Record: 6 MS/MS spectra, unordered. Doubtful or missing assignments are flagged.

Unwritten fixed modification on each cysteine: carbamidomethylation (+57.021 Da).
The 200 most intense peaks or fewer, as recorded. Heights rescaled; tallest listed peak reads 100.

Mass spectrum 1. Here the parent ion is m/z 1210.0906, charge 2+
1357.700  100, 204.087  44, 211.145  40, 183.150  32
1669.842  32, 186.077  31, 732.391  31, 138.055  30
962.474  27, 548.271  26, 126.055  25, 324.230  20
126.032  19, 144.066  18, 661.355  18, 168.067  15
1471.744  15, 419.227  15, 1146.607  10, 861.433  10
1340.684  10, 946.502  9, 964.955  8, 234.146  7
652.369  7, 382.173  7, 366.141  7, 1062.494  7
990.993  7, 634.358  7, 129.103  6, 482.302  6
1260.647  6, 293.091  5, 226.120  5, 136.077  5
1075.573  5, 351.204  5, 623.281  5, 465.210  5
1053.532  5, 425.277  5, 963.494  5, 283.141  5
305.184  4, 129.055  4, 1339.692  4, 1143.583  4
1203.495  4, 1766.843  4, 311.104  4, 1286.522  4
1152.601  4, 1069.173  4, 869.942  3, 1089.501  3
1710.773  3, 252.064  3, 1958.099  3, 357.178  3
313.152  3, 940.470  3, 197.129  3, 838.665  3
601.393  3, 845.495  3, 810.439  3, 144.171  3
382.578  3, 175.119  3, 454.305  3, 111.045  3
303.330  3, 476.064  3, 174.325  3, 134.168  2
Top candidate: PILTGTS(ph)PTNPNALTEALENASK, strong
Cleavages seen: 18 of 22
Labelled peaks: 234.146 y2; 305.184 y3; 419.227 y4; 548.271 y5; 661.355 y6; 732.391 y7; 861.433 y8; 962.474 y9; 1075.573 y10; 1146.607 y11; 1260.647 y12; 1357.700 y13; 1471.744 y14; 1669.842 y16; 211.145 b2; 324.230 b3; 425.277 b4; 482.302 b5; 1062.494 b10; 129.103 y1-H2O; 1339.692 y13-H2O; 1340.684 y13-NH3; 869.942 y17-H3PO4^2; 652.369 b7-H3PO4; 183.150 a2; 454.305 a5; 283.141 internal PNA; 313.152 internal PTN; 357.178 internal LEN

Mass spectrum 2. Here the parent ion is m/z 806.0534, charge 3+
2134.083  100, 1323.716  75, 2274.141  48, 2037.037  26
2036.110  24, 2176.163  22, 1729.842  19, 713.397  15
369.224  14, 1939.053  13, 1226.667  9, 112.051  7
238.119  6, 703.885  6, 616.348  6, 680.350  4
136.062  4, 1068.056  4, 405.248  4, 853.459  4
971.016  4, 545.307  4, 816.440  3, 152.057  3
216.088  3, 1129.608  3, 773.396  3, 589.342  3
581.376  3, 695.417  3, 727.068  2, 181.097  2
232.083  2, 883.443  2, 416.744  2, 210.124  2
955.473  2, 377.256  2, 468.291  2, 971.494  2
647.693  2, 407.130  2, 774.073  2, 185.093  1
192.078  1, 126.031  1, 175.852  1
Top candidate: TT(ph)PPPLPQT(ph)PPPAEHNLVPPR, moderate or T(ph)TPPPLPQT(ph)PPPAEHNLVPPR, very weak
Same sequence; the site is what is uncertain.
Labelled peaks for the leading candidate: 369.224 y3; 468.291 y4; 581.376 y5; 695.417 y6; 416.744 y7^2; 1129.608 y10; 1226.667 y11; 1323.716 y12; 1729.842 y15; 2037.037 y18; 2134.083 y19; 703.885 y13-H3PO4^2; 816.440 y15-H3PO4^2; 1939.053 y18-H3PO4; 2036.110 y19-H3PO4; 185.093 b2-H3PO4; 589.342 b6-H3PO4; 773.396 precursor-H3PO4^3; 405.248 internal PPPL; 407.130 internal PQT(ph)

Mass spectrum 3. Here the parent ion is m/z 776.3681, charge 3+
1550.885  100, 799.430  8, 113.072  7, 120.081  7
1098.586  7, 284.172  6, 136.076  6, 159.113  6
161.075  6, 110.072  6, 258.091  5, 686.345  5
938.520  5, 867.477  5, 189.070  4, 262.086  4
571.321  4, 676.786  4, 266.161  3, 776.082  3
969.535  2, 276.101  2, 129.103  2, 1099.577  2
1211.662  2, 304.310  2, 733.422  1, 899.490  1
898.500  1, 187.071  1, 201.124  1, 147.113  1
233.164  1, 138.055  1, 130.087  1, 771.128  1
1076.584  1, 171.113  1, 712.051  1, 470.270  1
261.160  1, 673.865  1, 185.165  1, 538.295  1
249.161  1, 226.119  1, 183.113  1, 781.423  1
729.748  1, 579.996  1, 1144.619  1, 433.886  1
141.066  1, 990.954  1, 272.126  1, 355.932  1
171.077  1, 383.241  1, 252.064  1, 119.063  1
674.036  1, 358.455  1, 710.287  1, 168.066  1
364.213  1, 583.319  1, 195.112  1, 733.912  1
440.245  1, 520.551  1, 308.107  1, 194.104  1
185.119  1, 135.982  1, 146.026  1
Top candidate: GMSVTCTSEYIEAVIDTSVHK, very strong
Cleavages seen: 13 of 20
Labelled peaks: 147.113 y1; 284.172 y2; 383.241 y3; 470.270 y4; 571.321 y5; 686.345 y6; 799.430 y7; 898.500 y8; 969.535 y9; 1098.586 y10; 1211.662 y11; 189.070 b2; 276.101 b3; 129.103 y1-H2O; 130.087 y1-NH3; 266.161 y2-H2O; 781.423 y7-H2O; 258.091 b3-H2O; 161.075 a2; 110.072 immonium H; 136.076 immonium Y

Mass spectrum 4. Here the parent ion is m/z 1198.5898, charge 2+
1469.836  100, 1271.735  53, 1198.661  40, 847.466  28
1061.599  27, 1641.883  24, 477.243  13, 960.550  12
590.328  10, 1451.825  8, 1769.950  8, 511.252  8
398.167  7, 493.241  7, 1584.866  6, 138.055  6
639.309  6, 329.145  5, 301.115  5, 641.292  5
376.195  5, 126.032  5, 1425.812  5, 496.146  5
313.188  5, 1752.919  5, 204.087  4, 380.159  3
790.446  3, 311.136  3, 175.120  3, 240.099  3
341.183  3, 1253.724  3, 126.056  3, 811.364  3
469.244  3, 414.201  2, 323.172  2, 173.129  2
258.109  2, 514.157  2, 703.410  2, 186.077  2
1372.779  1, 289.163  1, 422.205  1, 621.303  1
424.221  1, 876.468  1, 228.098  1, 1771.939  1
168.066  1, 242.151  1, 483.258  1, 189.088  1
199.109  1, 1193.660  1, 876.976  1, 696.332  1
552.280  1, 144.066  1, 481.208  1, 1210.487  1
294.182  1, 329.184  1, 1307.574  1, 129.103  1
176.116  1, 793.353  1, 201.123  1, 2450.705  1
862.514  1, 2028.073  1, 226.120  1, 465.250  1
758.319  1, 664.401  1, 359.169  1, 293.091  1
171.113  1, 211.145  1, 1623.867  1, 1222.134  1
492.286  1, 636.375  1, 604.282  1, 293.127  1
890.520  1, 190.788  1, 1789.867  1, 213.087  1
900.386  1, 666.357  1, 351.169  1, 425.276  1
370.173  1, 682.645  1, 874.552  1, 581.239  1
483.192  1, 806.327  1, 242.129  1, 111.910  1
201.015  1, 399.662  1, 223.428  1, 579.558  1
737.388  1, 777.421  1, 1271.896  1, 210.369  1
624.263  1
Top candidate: STS(ph)ASIQGDPTPITLGSIITSNR, moderate or STSAS(ph)IQGDPTPITLGSIITSNR, very weak
Same sequence; the site is what is uncertain.
Labelled peaks for the leading candidate: 175.120 y1; 289.163 y2; 376.195 y3; 477.243 y4; 590.328 y5; 703.410 y6; 790.446 y7; 847.466 y8; 960.550 y9; 1061.599 y10; 1271.735 y12; 636.375 y12^2; 1372.779 y13; 1469.836 y14; 1584.866 y15; 1641.883 y16; 1769.950 y17; 189.088 b2; 514.157 b5; 359.169 y3-NH3; 1253.724 y12-H2O; 1451.825 y14-H2O; 1623.867 y16-H2O; 1752.919 y17-NH3; 876.468 y17-H2O^2; 258.109 b3-H3PO4; 329.145 b4-H3PO4; 496.146 b5-H2O; 171.113 internal LG; 173.129 internal SI-CO; 199.109 internal PT; 201.123 internal SI; 211.145 internal PI; 213.087 internal DP; 242.151 internal IQ; 301.115 internal QGD; 329.184 internal SIQ; 398.167 internal QGDP; 414.201 internal IQGD; 425.276 internal PITL; 876.976 y17-H2O^2 iso1

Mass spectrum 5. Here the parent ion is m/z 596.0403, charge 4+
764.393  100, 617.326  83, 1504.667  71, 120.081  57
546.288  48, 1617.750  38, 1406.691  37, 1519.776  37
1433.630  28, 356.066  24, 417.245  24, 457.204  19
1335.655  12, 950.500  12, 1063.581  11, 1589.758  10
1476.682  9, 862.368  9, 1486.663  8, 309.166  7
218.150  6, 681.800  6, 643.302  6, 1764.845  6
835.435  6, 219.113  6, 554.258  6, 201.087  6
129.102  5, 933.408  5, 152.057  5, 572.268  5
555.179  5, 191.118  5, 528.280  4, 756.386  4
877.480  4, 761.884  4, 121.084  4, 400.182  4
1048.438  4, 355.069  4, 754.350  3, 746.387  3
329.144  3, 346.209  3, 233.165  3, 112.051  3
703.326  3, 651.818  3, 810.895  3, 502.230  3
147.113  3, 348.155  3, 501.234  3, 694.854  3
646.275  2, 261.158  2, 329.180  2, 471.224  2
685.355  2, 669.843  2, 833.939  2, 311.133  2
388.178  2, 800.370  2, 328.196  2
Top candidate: SDKGS(ph)PPIADKDAAALFAEAQAK, strong
Cleavages seen: 15 of 22
Labelled peaks: 147.113 y1; 218.150 y2; 346.209 y3; 417.245 y4; 546.288 y5; 617.326 y6; 309.166 y6^2; 764.393 y7; 877.480 y8; 1519.776 y15; 555.179 b5; 862.368 b8; 933.408 b9; 1048.438 b10; 646.275 b12^2; 681.800 b13^2; 1433.630 b14; 1504.667 b15; 502.230 b15^3; 1617.750 b16; 129.102 y1-H2O; 328.196 y3-H2O; 329.180 y3-NH3; 528.280 y5-H2O; 746.387 y7-H2O; 457.204 b5-H3PO4; 554.258 b6-H3PO4; 835.435 b9-H3PO4; 1335.655 b14-H3PO4; 1406.691 b15-H3PO4; 1486.663 b15-H2O; 800.370 b16-H2O^2; 1476.682 a15; 1589.758 a16; 191.118 internal FA-CO; 201.087 internal AE; 219.113 internal FA; 233.165 internal LF-CO; 261.158 internal LF; 311.133 internal EAQ-H2O; 329.144 internal EAQ; 348.155 internal FAE; 400.182 internal AEAQ; 120.081 immonium F; 121.084 immonium F iso1

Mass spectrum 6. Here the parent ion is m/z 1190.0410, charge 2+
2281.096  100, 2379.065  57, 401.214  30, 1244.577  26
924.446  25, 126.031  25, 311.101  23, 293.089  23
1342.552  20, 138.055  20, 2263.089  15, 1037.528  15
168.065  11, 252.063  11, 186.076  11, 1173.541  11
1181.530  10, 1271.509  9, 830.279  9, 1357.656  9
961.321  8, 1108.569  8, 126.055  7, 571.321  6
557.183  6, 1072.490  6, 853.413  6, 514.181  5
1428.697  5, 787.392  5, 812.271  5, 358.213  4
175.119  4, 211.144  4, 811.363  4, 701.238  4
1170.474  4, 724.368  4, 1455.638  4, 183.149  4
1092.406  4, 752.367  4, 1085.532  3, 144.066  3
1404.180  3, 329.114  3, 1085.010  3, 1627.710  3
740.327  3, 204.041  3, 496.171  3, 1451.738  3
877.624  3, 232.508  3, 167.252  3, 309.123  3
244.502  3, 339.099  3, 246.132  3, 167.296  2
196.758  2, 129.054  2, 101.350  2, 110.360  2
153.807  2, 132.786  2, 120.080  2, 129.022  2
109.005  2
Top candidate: LPFSSGYTAIATSES(ph)SEGLPER, moderate or LPFSSGYTAIATS(ph)ESSEGLPER, very weak
Same sequence; the site is what is uncertain.
Labelled peaks for the leading candidate: 175.119 y1; 401.214 y3; 571.321 y5; 787.392 y7; 1170.474 y10; 1271.509 y11; 1342.552 y12; 1455.638 y13; 1627.710 y15; 211.144 b2; 358.213 b3; 752.367 b7; 853.413 b8; 924.446 b9; 1037.528 b10; 1108.569 b11; 1072.490 y10-H3PO4; 1173.541 y11-H3PO4; 1244.577 y12-H3PO4; 1357.656 y13-H3PO4; 1428.697 y14-H3PO4; 183.149 a2; 724.368 a7; 1181.530 precursor-NH3^2; 2379.065 precursor; 120.080 immonium F

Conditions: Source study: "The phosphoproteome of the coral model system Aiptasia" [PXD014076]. This sample is of Exaiptasia diaphana origin. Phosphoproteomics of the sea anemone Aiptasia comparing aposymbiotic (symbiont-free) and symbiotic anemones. Digestion of the proteins employed trypsin. Where isotope peaks gave a fragment's charge, it was converted to its singly charged m/z.